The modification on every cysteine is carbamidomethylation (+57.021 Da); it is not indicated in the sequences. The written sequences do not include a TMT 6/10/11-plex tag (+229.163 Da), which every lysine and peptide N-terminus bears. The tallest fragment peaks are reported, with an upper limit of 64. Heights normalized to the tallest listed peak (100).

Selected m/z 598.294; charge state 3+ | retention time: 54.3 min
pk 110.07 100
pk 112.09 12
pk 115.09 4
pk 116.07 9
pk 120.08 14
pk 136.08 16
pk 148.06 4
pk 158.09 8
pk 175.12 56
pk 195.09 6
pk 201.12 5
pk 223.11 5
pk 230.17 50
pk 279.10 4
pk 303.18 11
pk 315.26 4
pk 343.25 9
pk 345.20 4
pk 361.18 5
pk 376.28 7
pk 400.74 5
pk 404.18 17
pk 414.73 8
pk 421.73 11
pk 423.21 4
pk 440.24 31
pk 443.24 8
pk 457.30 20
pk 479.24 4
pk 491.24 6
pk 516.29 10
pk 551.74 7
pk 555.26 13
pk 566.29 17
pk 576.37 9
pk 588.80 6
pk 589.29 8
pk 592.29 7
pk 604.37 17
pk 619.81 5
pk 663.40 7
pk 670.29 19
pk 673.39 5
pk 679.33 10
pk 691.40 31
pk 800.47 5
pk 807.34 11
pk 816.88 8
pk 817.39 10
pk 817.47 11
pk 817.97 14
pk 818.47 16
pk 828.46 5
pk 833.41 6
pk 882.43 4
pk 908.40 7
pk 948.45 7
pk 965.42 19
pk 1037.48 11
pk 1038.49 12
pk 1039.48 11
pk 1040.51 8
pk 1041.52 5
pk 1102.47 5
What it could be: {"LNFSHGTHDDHQR": "almost certain, 99%"}
Mods: only the fixed ones; Molecular formula: C73[13C]4H114N25[15N]O24; Theoretical neutral mass: 1791.8604 Da; Bonds covered: 12 of 12; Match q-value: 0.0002; From protein: Pyruvate kinase (Synpcc7942_0098, Q31S39); Position in protein: 39-51; Protein's organism: Synechococcus elongatus; Measured neutral mass: 1791.860 Da; Stretches of unproven order: none
Fragment assignments: 175.12 -> y1 +R; 303.18 -> y2 +Q; 440.24 -> y3 +H; 555.26 -> y4 +D; 670.29 -> y5 +D; 404.18 -> y6 2+ +H; 908.40 -> y7 +T; 965.42 -> y8 +G; 1102.47 -> y9 +H; 551.74 -> y9 2+; 343.25 -> b1 +L; 457.30 -> b2 +N; 604.37 -> b3 +F; 691.40 -> b4 +S; 828.46 -> b5 +H; 414.73 -> b5 2+; 443.24 -> b6 2+ +G; 619.81 -> b9 2+ +THD; 158.09 -> y1-NH3; 423.21 -> y3-NH3; 673.39 -> b4-H2O; 315.26 -> a1; 576.37 -> a3; 663.40 -> a4; 800.47 -> a5; 592.29 -> p-H2O 3+; 195.09 -> internal HG; 110.07 -> immonium H; 112.09 -> immonium R-NH3; 120.08 -> immonium F; 230.17 -> whole tag

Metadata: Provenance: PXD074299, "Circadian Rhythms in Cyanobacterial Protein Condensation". Taxon: Synechococcus elongatus PCC 7942 = FACHB-805. Conditions of this sample: strain: PCC 7942; time: dawn; extract: soluble supernatant fraction. The peptides result from digestion with trypsin. Spectra were recorded on Orbitrap Fusion Lumos using HCD fragmentation.